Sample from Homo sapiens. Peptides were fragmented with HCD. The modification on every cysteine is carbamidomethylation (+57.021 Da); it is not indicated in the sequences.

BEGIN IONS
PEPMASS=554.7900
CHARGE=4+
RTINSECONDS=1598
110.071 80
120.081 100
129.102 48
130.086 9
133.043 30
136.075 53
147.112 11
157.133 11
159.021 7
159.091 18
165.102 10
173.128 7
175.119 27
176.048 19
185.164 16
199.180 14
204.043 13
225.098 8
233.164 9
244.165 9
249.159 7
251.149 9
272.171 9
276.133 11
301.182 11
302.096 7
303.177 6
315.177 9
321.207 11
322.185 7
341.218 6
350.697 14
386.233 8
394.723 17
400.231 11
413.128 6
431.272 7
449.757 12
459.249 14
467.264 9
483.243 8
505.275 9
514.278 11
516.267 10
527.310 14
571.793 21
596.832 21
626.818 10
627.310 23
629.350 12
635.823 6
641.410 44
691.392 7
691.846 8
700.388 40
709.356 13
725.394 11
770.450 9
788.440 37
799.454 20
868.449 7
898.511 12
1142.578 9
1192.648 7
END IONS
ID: ALHHGLAVFQDEGAEPLKQR, 0.90
Modifications: none
Monoisotopic mass: 2215.1498 Da
Neutral mass: 2215.131 Da
Peak labels:
  120.081 immonium F
  110.071 immonium H
  641.410 y5
  700.388 b7
  175.119 y1
  627.310 y11-17^2
  571.793 y10^2
  799.454 b8
  459.249 b4
  350.697 b7^2
  709.356 y12^2
  898.511 y8
  449.757 y8^2
  629.350 b6
  514.278 y9^2
  400.231 b8^2
  321.207 y5^2
  157.133 a2
  276.133 internal FQ
  516.267 b5
  626.818 y11-18^2
  315.177 b6^2
  251.149 internal LH
  770.450 y6
  505.275 y9-18^2
  1142.578 y10
  322.185 b3
  302.096 internal DEG
  431.272 y3
  303.177 y2
  341.218 internal GLAV
  635.823 y11^2